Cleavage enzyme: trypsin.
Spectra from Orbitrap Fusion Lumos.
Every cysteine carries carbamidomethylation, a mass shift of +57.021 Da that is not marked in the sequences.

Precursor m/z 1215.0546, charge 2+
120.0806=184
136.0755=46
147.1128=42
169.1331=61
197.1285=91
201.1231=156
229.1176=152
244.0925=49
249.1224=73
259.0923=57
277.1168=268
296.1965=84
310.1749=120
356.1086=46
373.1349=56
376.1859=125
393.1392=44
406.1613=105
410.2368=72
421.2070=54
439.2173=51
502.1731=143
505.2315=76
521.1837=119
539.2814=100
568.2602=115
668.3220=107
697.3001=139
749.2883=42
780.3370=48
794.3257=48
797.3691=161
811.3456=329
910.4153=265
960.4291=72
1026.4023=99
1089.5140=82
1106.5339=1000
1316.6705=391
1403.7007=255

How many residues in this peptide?
Number of residues: 20.

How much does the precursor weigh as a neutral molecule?
That works out to 2428.095 Da: (m/z − 1.00728) × 2.

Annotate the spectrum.
120.0806,immonium F
136.0755,immonium Y
147.1128,y1
169.1331,PV-CO internal
197.1285,PV internal
201.1231,a2
229.1176,b2
244.0925,NE internal
249.1224,FE-CO internal
259.0923,EE internal
277.1168,FE internal
296.1965,PVV internal
310.1749,y2
373.1349,NEE internal
376.1859,b3
393.1392,DNY internal
406.1613,FEE internal
410.2368,PVVN internal
421.2070,y3-H2O
439.2173,y3
502.1731,NEEE internal
505.2315,b4
521.1837,FEED internal
539.2814,PVVNE internal
568.2602,y4
668.3220,PVVNEE internal
697.3001,y5
794.3257,y6-NH3
811.3456,y6
910.4153,y7
1026.4023,b8
1089.5140,y9-NH3
1106.5339,y9
1316.6705,y11
1403.7007,y12

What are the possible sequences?
DIFEEDNYSPIPVVNEEEYK 0.99

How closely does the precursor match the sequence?
Against the calculated m/z of 1215.0552, the error is -0.5 ppm.

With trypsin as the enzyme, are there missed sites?
It has none.

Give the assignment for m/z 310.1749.
m/z 310.1749 = y2; the last 2 residues (YK), charge 1+.